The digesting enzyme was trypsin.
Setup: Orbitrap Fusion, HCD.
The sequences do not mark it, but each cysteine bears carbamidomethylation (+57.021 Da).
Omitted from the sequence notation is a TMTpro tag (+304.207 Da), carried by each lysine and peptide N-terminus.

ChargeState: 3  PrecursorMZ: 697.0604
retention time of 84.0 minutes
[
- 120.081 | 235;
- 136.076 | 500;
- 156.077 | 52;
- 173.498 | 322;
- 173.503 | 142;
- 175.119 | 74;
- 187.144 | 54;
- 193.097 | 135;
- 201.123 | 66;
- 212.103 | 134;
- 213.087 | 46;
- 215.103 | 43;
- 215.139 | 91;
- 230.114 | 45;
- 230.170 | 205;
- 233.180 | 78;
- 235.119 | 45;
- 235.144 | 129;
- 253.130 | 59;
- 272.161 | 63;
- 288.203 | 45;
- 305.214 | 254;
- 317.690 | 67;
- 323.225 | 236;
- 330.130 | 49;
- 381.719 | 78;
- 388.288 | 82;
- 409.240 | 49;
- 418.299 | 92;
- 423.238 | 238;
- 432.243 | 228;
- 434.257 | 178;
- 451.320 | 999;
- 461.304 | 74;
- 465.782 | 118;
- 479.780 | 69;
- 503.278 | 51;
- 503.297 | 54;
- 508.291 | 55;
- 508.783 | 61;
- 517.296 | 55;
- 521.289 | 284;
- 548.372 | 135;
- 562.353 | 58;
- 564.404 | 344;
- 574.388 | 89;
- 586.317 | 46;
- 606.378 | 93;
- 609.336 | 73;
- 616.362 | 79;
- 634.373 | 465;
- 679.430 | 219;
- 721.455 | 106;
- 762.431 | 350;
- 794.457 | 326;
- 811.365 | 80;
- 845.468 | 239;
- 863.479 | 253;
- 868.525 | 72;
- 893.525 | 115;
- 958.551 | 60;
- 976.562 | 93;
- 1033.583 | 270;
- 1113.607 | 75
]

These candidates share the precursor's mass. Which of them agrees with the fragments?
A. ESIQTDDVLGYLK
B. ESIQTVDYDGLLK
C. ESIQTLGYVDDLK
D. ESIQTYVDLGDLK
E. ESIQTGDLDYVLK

C

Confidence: 0.99
Ions assigned:
ion	m/z
imm Y	136.076
internal TL-CO	187.144
internal SI	201.123
internal QT-H2O	212.103
internal VD	215.103
internal TL	215.139
internal QT	230.114
internal TLG	272.161
cleaved tag	305.214
internal VDD	330.130
b1	434.257
y1	451.320
b2-H2O	503.278
b2	521.289
y2	564.404
a3	606.378
b3-H2O	616.362
b3	634.373
y3	679.430
b4	762.431
y4	794.457
b5-H2O	845.468
b5	863.479
y5	893.525
b6-H2O	958.551
b6	976.562
b7	1033.583
y7	1113.607